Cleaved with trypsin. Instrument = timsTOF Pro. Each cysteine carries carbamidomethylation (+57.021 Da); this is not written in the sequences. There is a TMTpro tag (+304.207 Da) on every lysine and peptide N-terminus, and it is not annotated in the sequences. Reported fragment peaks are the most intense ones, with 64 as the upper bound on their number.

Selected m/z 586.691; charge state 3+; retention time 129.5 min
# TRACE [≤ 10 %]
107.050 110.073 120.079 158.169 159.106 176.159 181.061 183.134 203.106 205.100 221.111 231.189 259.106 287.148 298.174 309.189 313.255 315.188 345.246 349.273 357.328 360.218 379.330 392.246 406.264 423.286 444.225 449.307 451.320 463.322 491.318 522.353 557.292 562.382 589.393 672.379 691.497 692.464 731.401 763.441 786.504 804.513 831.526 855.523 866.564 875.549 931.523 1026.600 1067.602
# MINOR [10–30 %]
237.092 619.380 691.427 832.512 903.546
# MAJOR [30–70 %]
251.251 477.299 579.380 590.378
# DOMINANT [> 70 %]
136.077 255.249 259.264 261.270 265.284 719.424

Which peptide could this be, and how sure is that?
TAIELAYLGAK
Chance of being right: 99%

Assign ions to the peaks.
719.424  b4
136.077  Imm-Y
590.378  b3
477.299  b2
579.380  y3
903.546  b6
832.512  b5
691.427  a4
406.264  b1
692.464  y4
562.382  a3
522.353  y2
451.320  y1
804.513  a5
449.307  a2
875.549  a6
855.523  y5

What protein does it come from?
F-actin monooxygenase (Mical2, A0A9J7GS52), residues 101 to 111; it is shared, with other genes numbering 3.